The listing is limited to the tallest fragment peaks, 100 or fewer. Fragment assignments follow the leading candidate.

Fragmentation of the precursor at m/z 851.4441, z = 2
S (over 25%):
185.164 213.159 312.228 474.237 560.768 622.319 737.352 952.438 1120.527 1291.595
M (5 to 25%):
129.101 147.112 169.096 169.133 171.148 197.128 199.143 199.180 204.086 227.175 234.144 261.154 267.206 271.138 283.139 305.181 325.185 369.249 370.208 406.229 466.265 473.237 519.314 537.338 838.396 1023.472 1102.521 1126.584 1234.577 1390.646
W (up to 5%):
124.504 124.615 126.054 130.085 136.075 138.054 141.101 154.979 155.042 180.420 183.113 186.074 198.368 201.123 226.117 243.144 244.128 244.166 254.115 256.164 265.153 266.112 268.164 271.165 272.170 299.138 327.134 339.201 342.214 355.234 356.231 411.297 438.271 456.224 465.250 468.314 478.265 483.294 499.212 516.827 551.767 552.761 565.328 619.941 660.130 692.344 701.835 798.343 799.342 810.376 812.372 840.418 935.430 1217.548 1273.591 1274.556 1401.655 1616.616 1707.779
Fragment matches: y1 (147.112) | y2 (234.144) | y3 (305.181) | y4 (406.229) | y5 (519.314) | y6 (622.319) | y7 (737.352) | y8 (838.396) | y9 (952.438) | y10 (1023.472) | y11 (1120.527) | y11^2 (560.768) | y12 (1234.577) | y13 (1291.595) | y14 (1390.646) | b2 (213.159) | b3 (312.228) | b4 (411.297) | b5 (468.314) | y1-H2O (129.101) | y1-NH3 (130.085) | y11-H2O (1102.521) | y11-H2O^2 (551.767) | y12-NH3 (1217.548) | y13-H2O (1273.591) | y13-NH3 (1274.556) | b6-NH3 (565.328) | a2 (185.164) | int PA-CO (141.101) | int PA (169.096) | int VV-CO (171.148) | int VV (199.143) | int VVG (256.164) | int VGN (271.138) | int NPA (283.139) | int IVVG (369.249) | int VVGN (370.208) | int PANTN[+0.9840] (499.212)
Likeliest peptide: VIVVGNPANTN[+0.9840]CLTASK [99%]
Theoretical neutral mass: 1700.8767 Da; Error: -1.8 ppm; Cleavages seen: 15 of 16; Source protein: Malate dehydrogenase, cytoplasmic (MDH1, P40925); Location: 126-142; Species: Homo sapiens; Neutral mass: 1700.874 Da

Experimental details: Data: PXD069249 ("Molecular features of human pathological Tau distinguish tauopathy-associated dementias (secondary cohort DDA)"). Biological source: Homo sapiens. Sample details: material: brain tissue, Brodmann area 39; extract: sarkosyl-insoluble fraction; clinical group: progressive supranuclear palsy. The proteins had been digested by trypsin. These are HCD spectra acquired on Q Exactive HF.